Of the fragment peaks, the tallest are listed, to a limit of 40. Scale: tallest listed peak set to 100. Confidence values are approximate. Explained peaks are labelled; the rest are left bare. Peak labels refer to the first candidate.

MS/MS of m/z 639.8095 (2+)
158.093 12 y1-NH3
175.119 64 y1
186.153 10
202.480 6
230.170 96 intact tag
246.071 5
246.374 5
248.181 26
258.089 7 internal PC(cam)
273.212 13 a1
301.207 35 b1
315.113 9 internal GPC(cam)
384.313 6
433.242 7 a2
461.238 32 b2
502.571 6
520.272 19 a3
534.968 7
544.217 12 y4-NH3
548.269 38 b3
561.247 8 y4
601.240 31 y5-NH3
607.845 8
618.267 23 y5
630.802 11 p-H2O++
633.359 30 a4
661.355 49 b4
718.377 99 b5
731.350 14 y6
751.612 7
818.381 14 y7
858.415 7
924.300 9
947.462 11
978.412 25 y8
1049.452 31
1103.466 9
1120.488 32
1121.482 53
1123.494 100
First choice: (tmt)-AC(cam)SLGPC(cam)ER
Estimated confidence: firm
Chemical formula: C48[13C]4H88N15[15N]O17S2
Monoisotopic mass: 1277.6059 Da
Mass error: -1.2 ppm
Explained intensity: 66%
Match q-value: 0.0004
Source protein: ADAMTS-like protein 4 (ADAMTSL4, Q6UY14)
Residues: 902-910
Order not fixed by the main ion series: P6-E8

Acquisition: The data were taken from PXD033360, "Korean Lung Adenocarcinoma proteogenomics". Sample origin: Homo sapiens. Sample details: material: lung tissue; clinical group: never-smoker lung adenocarcinoma without EGFR or ALK alteration; extract: tryptic peptides, high-pH reversed-phase fraction, global proteome; fraction: 5. Digestion protease: trypsin. Precursors were fragmented using HCD; instrument: Q Exactive.